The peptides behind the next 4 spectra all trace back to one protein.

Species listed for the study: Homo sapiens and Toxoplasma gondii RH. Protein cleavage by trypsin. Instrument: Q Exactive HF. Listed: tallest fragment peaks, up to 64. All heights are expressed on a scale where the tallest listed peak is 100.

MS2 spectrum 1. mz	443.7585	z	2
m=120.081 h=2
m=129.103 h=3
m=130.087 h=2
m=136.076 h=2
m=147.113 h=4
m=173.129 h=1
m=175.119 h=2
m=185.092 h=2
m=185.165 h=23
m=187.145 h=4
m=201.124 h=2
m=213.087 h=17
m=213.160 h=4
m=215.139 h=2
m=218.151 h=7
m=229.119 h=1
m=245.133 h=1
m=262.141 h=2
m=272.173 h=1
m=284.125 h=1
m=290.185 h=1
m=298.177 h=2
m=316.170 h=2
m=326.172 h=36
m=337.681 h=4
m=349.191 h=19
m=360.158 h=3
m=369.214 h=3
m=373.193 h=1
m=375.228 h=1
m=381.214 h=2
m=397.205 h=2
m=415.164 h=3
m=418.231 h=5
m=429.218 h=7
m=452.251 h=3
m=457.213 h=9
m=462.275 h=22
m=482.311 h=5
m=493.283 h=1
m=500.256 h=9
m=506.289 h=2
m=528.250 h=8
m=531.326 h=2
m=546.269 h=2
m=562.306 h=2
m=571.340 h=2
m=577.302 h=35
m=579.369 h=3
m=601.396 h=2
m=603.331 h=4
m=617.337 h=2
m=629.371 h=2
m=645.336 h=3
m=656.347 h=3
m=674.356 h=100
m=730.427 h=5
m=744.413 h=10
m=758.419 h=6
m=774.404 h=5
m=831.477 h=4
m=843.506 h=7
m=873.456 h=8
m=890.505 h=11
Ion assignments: 129.10 y1-18; 130.09 y1-17; 147.11 y1; 185.09 internal PD-28; 185.17 a2; 201.12 y2-17; 213.09 internal PD; 213.16 b2; 218.15 y2; 229.12 internal DI; 245.13 internal IM; 316.17 internal IMA; 326.17 internal PDI; 337.68 y6^2+; 349.19 y3; 360.16 internal DIM; 457.21 internal PDIM; 462.28 y4; 528.25 internal PDIMA; 577.30 y5; 656.35 y6-18; 674.36 y6
Proposed sequence: IVPDIMAK [99%]

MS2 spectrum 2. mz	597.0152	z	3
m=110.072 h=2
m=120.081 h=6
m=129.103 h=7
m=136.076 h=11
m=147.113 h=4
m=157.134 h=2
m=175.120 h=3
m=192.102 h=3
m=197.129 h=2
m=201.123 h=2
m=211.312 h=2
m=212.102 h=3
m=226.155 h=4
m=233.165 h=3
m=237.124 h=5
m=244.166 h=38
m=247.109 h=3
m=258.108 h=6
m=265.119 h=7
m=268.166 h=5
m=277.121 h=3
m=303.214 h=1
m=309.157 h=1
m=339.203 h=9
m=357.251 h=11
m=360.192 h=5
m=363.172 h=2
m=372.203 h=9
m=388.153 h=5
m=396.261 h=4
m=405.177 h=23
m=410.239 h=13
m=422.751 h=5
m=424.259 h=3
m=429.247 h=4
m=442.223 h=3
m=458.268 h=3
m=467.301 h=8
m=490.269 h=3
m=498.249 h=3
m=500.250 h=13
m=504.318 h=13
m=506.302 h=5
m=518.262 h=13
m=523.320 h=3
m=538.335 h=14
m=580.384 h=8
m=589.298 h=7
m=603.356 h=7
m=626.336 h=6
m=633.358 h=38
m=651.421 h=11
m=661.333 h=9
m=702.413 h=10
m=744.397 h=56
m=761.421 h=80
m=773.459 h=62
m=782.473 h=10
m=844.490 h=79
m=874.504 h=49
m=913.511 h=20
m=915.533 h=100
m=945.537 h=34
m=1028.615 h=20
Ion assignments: 120.08 F immonium; 129.10 y1-18; 136.08 Y immonium; 147.11 y1; 197.13 internal PV; 226.16 y2-18; 237.12 a2; 244.17 y2; 247.11 b2-18; 258.11 internal QE; 265.12 b2; 268.17 internal PVA; 277.12 internal EF; 339.20 internal PVAA; 357.25 y3; 360.19 b3-18; 396.26 internal KPVA; 405.18 internal QEF; 410.24 internal PVAAA; 422.75 b8^2+; 429.25 y7-17^2+; 458.27 b9^2+; 504.32 y4; 506.30 b4; 518.26 internal LQEF; 603.36 b5; 633.36 y5; 702.41 b6; 744.40 y6-17; 761.42 y6; 773.46 b7; 844.49 b8; 874.50 y7; 915.53 b9; 945.54 y8; 1028.62 b10
Proposed sequence: YTLKPVAAALQEFLPK [99%]

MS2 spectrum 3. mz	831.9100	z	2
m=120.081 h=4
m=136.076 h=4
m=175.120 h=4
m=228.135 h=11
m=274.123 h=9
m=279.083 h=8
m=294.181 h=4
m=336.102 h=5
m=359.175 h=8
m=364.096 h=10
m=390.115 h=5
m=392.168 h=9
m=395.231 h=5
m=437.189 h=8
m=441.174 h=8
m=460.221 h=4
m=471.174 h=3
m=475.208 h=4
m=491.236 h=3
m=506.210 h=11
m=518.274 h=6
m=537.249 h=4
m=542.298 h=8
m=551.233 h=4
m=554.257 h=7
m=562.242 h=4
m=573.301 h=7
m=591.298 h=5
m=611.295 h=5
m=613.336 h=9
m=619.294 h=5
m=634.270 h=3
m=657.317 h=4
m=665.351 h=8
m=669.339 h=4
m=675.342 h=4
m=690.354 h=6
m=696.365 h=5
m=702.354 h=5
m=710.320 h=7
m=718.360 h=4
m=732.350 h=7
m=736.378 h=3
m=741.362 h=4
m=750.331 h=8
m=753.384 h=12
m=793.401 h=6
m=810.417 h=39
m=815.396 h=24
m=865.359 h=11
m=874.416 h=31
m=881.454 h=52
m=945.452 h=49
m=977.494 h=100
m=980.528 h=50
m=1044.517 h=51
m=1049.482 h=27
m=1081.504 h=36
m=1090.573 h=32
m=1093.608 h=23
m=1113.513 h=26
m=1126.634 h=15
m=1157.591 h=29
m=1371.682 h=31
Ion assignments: 120.08 F immonium; 228.14 b2; 294.18 y2; 359.18 b3; 392.17 internal MM(+15.99)I; 395.23 y3; 491.24 internal MM(+15.99)IV; 506.21 b4; 542.30 y4; 591.30 a5; 613.34 y5; 619.29 b5; 718.36 b6; 810.42 y8-64; 874.42 y8; 881.45 y9-64; 945.45 y9; 1044.52 y10; 1093.61 y11-64; 1157.59 y11; 1371.68 y13-64
Proposed sequence: VQMM(+15.99)IVAGGM(+15.99)AFTFK [98%]

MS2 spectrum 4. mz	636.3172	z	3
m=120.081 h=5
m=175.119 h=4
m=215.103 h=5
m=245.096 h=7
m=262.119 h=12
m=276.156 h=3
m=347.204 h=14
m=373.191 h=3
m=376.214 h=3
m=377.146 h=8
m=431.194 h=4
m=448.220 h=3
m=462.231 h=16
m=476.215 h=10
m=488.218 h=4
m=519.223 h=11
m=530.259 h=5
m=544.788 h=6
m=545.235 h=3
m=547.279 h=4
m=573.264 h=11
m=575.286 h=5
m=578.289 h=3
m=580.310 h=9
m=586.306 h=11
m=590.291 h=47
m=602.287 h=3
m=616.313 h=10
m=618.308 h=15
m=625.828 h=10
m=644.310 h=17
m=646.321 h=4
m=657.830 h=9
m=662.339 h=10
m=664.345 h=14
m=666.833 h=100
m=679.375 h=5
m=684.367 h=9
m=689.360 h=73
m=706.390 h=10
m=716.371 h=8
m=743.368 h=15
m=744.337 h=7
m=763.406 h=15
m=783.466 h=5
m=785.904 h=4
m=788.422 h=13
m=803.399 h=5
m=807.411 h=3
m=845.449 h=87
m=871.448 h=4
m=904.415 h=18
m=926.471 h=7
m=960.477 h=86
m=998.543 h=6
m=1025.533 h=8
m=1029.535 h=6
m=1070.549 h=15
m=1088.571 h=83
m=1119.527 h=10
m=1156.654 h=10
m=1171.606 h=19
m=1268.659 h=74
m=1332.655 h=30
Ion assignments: 120.08 F immonium; 175.12 y1; 215.10 b2; 245.10 internal PM(+15.99); 262.12 internal FN; 347.20 y3; 373.19 internal PM(+15.99)K; 377.15 internal DFN; 448.22 a4; 462.23 y4; 476.22 b4; 488.22 internal PM(+15.99)KD; 544.79 y10^2+; 573.26 y5-17; 575.29 b5; 586.31 y11-64^2+; 590.29 y5; 618.31 y11^2+; 644.31 internal PM(+15.99)KDGV; 657.83 y12-18^2+; 666.83 y12^2+; 684.37 y13-64^2+; 689.36 y6; 716.37 y13^2+; 788.42 y7; 845.45 y8; 960.48 y9; 1088.57 y10; 1171.61 y11-64; 1268.66 y12-64; 1332.66 y12
Proposed sequence: VDFNVPM(+15.99)KDGVVQDATR [99%]

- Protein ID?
  Phosphoglycerate kinase (BN1205_009660, B9QI15, Toxoplasma gondii).

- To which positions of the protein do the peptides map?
  VDFNVPMKDGVVQDATR (24-40), YTLKPVAAALQEFLPK (76-91), VQMMIVAGGMAFTFK (232-246), IVPDIMAK (266-273).

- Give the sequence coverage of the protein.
  56 of 418 residues covered (13%).